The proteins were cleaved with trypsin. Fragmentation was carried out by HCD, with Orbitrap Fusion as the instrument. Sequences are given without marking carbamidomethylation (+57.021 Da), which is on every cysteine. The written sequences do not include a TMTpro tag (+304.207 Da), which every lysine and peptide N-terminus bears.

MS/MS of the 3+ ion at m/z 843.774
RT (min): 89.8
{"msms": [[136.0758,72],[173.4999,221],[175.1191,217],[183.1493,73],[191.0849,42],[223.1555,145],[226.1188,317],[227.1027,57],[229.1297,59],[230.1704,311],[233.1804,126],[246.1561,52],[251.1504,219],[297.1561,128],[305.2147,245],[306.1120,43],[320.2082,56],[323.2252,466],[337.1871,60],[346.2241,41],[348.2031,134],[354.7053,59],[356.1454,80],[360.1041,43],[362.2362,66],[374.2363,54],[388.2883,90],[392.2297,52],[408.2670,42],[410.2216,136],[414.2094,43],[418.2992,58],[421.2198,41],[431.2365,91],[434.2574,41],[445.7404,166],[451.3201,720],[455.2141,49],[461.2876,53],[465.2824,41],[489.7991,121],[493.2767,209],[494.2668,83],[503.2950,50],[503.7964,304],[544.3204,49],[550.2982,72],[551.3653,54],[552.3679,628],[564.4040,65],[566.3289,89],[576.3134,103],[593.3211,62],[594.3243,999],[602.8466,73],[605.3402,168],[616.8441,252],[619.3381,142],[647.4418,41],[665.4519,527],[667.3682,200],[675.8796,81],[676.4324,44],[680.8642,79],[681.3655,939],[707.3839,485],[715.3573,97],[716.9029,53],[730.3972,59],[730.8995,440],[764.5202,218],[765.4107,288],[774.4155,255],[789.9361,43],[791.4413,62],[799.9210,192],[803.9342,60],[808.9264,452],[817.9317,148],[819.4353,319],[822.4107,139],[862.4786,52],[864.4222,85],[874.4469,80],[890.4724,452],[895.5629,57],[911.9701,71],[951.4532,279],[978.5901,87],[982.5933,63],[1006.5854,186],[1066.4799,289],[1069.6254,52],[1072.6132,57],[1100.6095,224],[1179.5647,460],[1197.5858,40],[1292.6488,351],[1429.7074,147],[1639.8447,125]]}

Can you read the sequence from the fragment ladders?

In neutral form, the 3+ precursor at m/z 843.774 has a mass of 2528.300 Da.

Reading from the C-terminal end, the y series starts at water plus a proton (19.018):
y1 175.1191: +156.1013 = R
y2 246.1561: +71.0370 = A
y4 431.2365: +185.0804 = a gap that could be A + N, or G + Q
y5 544.3204: +113.0839 = L/I
y6 707.3839: +163.0635 = Y
y7 822.4107: +115.0268 = D
y8 951.4532: +129.0425 = E
y9 1066.4799: +115.0267 = D
y10 1179.5647: +113.0848 = L/I
y11 1292.6488: +113.0841 = L/I
y12 1429.7074: +137.0586 = H
y14 1639.8447: +210.1373 = a gap that could be L/I + P
Delta mass, final y ion to intact peptide (MH+): 889.46 = a gap (residues unknown)

Start at 1.007 (a proton) and follow the b series from the N-terminus:
b1 362.2362: +361.2289 = G with the terminal +304.21
b2 493.2767: +131.0405 = M
b3 594.3243: +101.0476 = T
b5 819.4353: +225.1110 = a gap that could be P + Q
b6 890.4724: +71.0371 = A
b8 1100.6095: +210.1371 = a gap that could be L/I + P

Combined: GMT[225.1110 Da]A[210.1371 Da]HLLDEDYL[185.0804 Da]AR. These steps give only the mass of each gap. L is written for L/I.

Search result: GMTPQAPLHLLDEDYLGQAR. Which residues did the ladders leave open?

225.1110: PQ, 225.111 by calculation
210.1371: PL, 210.137 by calculation
185.0804: GQ, 185.080 by calculation
Whole peptide: calculated 2528.302 Da, measured 2528.300.

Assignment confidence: secure, 99%
Fragment annotation:
ion	m/z
y1	175.1191
y2	246.1561
y4	431.2365
y5	544.3204
y6	707.3839
y7	822.4107
y8	951.4532
y9	1066.4799
y10	1179.5647
y11	1292.6488
y12	1429.7074
y12^2	715.3573
y14	1639.8447
b1	362.2362
b2	493.2767
b3	594.3243
b5	819.4353
b6	890.4724
b8	1100.6095
b9^2	619.3381
b10^2	675.8796
b12^2	789.9361
b14^2	911.9701
y2-NH3	229.1297
y4-NH3	414.2094
b3-H2O	576.3134
b10-NH3^2	667.3682
a2	465.2824
a3	566.3289
a5	791.4413
a6	862.4786
a8	1072.6132
internal PQA	297.1561
internal PLH	348.2031
internal DED	360.1041
internal PLHL	461.2876
imm. Y	136.0758
intact tag	305.2147